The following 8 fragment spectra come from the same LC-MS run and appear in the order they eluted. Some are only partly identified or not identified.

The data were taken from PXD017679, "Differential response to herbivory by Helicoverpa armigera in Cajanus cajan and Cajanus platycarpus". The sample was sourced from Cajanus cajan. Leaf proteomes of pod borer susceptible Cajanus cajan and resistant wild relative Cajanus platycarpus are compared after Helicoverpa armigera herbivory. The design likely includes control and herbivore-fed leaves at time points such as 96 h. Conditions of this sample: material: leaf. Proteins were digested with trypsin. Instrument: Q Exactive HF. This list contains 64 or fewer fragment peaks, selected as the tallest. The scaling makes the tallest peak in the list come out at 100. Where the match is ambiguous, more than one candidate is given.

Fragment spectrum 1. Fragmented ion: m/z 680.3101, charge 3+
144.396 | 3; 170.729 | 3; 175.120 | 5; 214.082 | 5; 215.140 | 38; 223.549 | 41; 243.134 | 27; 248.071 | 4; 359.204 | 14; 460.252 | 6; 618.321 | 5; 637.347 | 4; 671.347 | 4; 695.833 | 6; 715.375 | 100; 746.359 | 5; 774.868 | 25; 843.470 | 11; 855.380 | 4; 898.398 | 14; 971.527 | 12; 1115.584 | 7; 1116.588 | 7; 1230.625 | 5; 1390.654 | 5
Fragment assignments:
715.375 y7+
215.140 a2+
243.134 b2+
774.868 y16++
898.398 y18++
359.204 y3+
971.527 y10+
843.470 y8+
1116.588 y12+ iso1
1115.584 y12+
695.833 y14++
460.252 y4+
1230.625 y13+
175.120 y1+
746.359 y15++
618.321 y6+
1390.654 y14+
248.071 int SC[Carbamidomethyl]
Ranking:
- LESC[Carbamidomethyl]GTC[Carbamidomethyl]N[Deamidated]GSGAKPGTTPSR with an M+1 precursor | 0.90
Molecular formula: C79H132N26O33S2
Protein: Chaperone protein dnaJ (KK1_029010, A0A151S382)

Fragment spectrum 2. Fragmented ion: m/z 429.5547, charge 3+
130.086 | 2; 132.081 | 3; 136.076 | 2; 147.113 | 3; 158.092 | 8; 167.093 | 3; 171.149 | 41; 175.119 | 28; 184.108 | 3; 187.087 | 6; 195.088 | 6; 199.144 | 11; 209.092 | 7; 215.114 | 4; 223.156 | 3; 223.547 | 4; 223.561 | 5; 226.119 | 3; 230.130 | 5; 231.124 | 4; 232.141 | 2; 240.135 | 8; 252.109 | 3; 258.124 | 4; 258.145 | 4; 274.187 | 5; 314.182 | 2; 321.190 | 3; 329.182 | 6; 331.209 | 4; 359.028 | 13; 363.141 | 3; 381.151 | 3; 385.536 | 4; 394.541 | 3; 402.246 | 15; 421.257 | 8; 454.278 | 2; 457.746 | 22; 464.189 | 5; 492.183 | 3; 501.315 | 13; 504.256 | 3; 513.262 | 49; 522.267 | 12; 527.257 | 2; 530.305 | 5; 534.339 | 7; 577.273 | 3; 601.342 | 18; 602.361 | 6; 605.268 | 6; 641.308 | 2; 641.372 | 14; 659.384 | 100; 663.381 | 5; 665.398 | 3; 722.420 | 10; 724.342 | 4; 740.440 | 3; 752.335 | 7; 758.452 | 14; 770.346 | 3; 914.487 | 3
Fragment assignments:
513.262 y8-H2O++
175.119 y1+
457.746 y7++
522.267 y8++
158.092 y1-NH3+
421.257 y3+
534.339 y4+
187.087 b3++
663.381 y5+
274.187 y2+
363.141 int EGH[Carbamidomethyl]-H2O
226.119 b2-H2O+
381.151 int EGH[Carbamidomethyl]
914.487 y7+
Ranking:
- DKEGH[Carbamidomethyl]ELFVR | 0.75
- another sequence or form | 0.25

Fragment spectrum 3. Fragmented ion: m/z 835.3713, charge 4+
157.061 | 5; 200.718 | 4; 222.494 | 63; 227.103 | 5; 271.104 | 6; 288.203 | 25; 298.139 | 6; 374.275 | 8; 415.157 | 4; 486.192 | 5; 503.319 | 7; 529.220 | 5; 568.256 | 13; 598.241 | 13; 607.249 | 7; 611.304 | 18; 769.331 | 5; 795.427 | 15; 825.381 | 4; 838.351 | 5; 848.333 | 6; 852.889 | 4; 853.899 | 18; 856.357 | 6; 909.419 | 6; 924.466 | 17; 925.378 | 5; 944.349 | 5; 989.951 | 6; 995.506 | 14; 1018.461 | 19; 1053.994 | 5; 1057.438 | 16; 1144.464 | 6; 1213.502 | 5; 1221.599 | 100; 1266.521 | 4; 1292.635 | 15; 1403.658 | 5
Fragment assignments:
1221.599 y10+
1018.461 y20++
853.899 y16++
611.304 y10++
924.466 y7+
1057.438 b12+
1292.635 y11+
795.427 y6+
995.506 y8+
568.256 b5+
374.275 y3+
607.249 b14-H2O++
503.319 y4+
989.951 y19++
1144.464 b13+
298.139 int APE
856.357 b9+
909.419 y17-NH3++
1213.502 b14-H2O+
838.351 b9-H2O+
1053.994 y21++
529.220 b12++
925.378 b10-H2O+
227.103 int PE
1403.658 y12-NH3+
769.331 b8+
825.381 y15++
Ranking:
- IGEHMSGGSSGGSSAGGSQGGGDQAPEAEYEEVKK with an M+1 precursor | 0.99
Molecular formula: C134H209N41O57S
Protein: Heat shock 70 kDa protein, mitochondrial (KK1_000715, A0A151SIE0)

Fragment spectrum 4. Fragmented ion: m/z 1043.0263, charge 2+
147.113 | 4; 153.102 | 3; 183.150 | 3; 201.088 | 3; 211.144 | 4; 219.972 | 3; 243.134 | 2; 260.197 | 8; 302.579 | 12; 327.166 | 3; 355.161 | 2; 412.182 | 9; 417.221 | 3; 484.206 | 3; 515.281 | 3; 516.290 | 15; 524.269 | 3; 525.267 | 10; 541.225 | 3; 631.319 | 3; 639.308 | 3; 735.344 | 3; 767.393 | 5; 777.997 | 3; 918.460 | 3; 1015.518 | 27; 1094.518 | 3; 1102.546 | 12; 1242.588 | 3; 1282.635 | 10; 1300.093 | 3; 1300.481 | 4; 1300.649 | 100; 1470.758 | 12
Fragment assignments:
1300.649 y12+
1015.518 y9+
516.290 y4+
1470.758 y14+
1102.546 y10+
1282.635 y12-H2O+
767.393 b8-H2O+
211.144 int LP
417.221 y3+
183.150 int LP-CO
631.319 y5+
918.460 y8+
484.206 b5-H2O+
243.134 b2+
Ranking:
- LESN[Deamidated]GLGLPTSPSSLDVQNR | 0.90
Molecular formula: C87H145N25O34
Protein: Rhodanese domain-containing protein (KK1_003271, A0A151SQJ9)

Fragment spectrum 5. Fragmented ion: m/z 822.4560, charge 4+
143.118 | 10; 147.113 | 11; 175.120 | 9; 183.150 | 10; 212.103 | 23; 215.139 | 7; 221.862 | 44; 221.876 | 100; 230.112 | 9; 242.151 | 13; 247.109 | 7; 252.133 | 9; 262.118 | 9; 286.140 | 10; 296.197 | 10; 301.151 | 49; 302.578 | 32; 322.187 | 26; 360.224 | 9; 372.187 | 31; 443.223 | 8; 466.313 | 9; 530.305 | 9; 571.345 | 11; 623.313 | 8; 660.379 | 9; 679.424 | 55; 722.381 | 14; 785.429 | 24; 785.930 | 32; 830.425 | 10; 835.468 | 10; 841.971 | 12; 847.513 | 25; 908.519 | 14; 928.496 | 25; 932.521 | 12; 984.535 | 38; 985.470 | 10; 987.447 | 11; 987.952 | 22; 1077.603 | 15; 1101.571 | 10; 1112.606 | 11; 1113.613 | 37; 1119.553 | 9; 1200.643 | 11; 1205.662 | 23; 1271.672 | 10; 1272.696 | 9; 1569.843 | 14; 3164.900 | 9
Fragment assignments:
679.424 b6+
984.535 y20++
785.930 y16++ iso1
847.513 b8+
785.429 y16++
1205.662 b11+
1077.603 b10+
1569.843 y16+
242.151 int AVA
841.971 y17++
147.113 y1+
286.140 int IGD
296.197 int PVV
1101.571 y11+
360.224 y4+
175.120 b3-H2O++
530.305 b10-H2O++
466.313 b4+
Ranking:
- RIPVVNPATEQIIGDIPAATKEDVDLAVAAAK with an M+1 precursor | 0.90
Molecular formula: C145H245N39O47
Protein: aminobutyraldehyde dehydrogenase (KK1_039741, A0A151R9E8)

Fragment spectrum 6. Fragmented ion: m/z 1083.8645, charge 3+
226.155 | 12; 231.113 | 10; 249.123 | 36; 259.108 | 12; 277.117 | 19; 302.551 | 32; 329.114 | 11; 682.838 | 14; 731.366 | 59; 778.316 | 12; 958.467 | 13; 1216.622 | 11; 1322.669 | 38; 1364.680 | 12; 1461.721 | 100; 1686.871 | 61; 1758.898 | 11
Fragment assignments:
1461.721 y13+
1686.871 y15+
731.366 y13++
1322.669 y25++
249.123 a2+
277.117 b2+
682.838 y12++
958.467 y27+++
1364.680 y12+
259.108 b2-H2O+
226.155 int PK
1216.622 y23++
Ranking:
- EFVDNPN[Deamidated]GLFSAQAAPKPPPAMYTIVEGMR with an M+1 precursor | 0.60
- another sequence or form | 0.40

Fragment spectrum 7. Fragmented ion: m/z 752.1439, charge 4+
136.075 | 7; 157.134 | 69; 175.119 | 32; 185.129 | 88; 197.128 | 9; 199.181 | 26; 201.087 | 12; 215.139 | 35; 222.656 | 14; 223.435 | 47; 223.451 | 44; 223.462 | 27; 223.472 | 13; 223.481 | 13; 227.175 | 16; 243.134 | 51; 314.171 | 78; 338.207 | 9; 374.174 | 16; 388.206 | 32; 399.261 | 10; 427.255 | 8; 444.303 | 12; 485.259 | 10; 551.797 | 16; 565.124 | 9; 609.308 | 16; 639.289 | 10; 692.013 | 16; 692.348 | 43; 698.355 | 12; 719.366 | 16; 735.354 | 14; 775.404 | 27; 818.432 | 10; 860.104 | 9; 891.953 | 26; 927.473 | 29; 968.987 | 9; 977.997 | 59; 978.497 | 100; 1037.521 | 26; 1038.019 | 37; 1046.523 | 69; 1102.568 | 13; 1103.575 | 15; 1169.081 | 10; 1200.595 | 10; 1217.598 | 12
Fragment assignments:
978.497 y17++ iso1
185.129 b2+
314.171 b3+
157.134 a2+
1046.523 y18++
977.997 y17++
243.134 int EI
1038.019 y18-NH3++
215.139 int EI-CO
175.119 y1+
388.206 y6++
927.473 y16++
775.404 y6+
1037.521 y18-H2O++
199.181 int II-CO
891.953 y15++
609.308 y10++
374.174 int IEM
227.175 int II
551.797 y9++
735.354 y12++
222.656 y3++
201.087 int AE
1217.598 y10+
444.303 y3+
485.259 int EIIE
1200.595 y10-NH3+
399.261 a4+
968.987 y17-H2O++
860.104 y22+++
427.255 b4+
Ranking:
- LAEIIEMIHTASLIHDDVLDESDLRR with an M+1 precursor | 0.99
Molecular formula: C129H214N36O44S
Protein: Prenyl transferase (KK1_041522, A0A151R459)

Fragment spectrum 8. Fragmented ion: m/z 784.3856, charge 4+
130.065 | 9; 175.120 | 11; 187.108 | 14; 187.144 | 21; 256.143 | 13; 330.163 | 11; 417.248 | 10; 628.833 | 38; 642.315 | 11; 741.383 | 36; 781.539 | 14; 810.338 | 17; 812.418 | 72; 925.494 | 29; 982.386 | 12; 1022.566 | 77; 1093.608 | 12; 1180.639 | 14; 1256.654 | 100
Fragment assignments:
1256.654 y11+
812.418 y7+
628.833 y11++
741.383 y6+
925.494 y8+
810.338 b8+
256.143 y4++
982.386 b10+
175.120 y1+
330.163 int TLD
642.315 y5+
Ranking:
- GHENATAEN[Deamidated]GPWVITLDAPSFIAVMQHAR with an M+1 precursor | 0.90
Molecular formula: C138H209N39O43S
Protein: oligopeptidase A (KK1_012667, A0A151THA9)